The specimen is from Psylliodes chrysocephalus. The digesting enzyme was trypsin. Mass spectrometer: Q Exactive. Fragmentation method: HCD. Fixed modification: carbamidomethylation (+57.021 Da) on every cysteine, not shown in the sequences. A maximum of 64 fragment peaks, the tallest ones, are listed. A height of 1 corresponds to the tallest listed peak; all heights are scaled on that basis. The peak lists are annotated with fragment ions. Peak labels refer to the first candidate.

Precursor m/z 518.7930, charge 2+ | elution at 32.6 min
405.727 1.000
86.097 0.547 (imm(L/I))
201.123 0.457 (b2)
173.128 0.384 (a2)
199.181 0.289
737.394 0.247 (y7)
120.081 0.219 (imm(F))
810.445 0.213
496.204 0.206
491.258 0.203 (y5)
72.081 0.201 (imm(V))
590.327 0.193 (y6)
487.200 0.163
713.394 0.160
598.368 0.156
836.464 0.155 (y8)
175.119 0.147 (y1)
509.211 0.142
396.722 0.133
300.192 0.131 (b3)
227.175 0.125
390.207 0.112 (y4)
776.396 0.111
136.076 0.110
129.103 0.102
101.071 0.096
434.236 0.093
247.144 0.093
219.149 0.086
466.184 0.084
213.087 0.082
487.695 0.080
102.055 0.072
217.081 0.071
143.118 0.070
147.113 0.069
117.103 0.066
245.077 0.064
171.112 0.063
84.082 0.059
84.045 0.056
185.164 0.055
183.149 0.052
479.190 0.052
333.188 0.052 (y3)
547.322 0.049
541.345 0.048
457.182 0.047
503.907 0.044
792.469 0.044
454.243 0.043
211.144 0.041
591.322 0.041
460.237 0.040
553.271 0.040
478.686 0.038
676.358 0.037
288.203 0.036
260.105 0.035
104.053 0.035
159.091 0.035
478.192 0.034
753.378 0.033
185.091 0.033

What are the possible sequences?
SIVFVTGASR
How sure: very strong

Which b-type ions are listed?
b2 and b3.

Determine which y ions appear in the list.
y1, y3, y4, y5, y6, y7 and y8.

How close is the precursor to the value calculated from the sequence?
+0.1 ppm, based on a calculated m/z of 518.7929.